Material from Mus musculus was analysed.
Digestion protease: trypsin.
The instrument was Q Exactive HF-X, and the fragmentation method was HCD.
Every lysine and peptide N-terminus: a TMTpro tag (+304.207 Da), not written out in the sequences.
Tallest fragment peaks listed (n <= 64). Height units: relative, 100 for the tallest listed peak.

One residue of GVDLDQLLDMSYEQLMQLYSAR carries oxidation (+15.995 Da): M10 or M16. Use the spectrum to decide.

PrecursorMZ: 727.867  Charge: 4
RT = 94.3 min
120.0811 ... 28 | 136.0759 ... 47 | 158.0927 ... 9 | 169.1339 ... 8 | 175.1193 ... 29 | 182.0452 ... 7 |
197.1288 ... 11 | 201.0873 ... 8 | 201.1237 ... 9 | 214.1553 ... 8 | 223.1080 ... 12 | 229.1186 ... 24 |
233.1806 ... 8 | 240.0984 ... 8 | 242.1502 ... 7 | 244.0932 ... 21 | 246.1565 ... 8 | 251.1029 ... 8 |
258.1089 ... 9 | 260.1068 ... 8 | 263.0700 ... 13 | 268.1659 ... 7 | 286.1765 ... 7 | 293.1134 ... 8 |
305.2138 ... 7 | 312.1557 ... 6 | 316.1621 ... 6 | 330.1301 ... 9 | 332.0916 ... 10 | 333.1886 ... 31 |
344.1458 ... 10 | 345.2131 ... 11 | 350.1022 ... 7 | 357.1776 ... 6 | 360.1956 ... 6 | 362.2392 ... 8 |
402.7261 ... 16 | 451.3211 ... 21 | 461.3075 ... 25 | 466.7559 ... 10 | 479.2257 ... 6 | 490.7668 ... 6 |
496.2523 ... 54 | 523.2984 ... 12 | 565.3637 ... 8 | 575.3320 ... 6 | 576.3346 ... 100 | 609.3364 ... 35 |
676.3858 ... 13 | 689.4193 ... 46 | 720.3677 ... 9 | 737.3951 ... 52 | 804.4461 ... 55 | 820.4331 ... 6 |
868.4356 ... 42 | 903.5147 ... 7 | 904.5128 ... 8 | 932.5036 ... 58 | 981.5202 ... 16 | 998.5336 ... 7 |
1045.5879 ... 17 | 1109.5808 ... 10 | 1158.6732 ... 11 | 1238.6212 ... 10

The site that agrees with y7+ at 868.4356, y8+ at 981.5202 and y9+ at 1109.5808 is M10 and not M16. Position of the modification: M10. Written out: GVDLDQLLDM(+15.99)SYEQLMQLYSAR.

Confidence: almost certain, 99%
Fragment annotation: imm. Y 136.0759 | y1-NH3+ 158.0927 | y1+ 175.1193 | int DL-CO 201.1237 | int QL-CO 214.1553 | int SY-CO 223.1080 | int DL 229.1186 | int EQ-H2O 240.0984 | int QL 242.1502 | int DQ 244.0932 | y2+ 246.1565 | int SY 251.1029 | int EQ 258.1089 | int MQ 260.1068 | int DM(+15.99) 263.0700 | int YE 293.1134 | whole tag 305.2138 | y3-NH3+ 316.1621 | int DM(+15.99)S-H2O 332.0916 | y3+ 333.1886 | int DLD 344.1458 | int DM(+15.99)S 350.1022 | int LDQ 357.1776 | y6-H2O++ 360.1956 | b1+ 362.2392 | b2+ 461.3075 | y4-NH3+ 479.2257 | y4+ 496.2523 | b3+ 576.3346 | y5+ 609.3364 | b4+ 689.4193 | y6-NH3+ 720.3677 | y6+ 737.3951 | b5+ 804.4461 | y7+ 868.4356 | a6+ 904.5128 | b6+ 932.5036 | y8+ 981.5202 | b7+ 1045.5879 | y9+ 1109.5808 | b8+ 1158.6732 | y10+ 1238.6212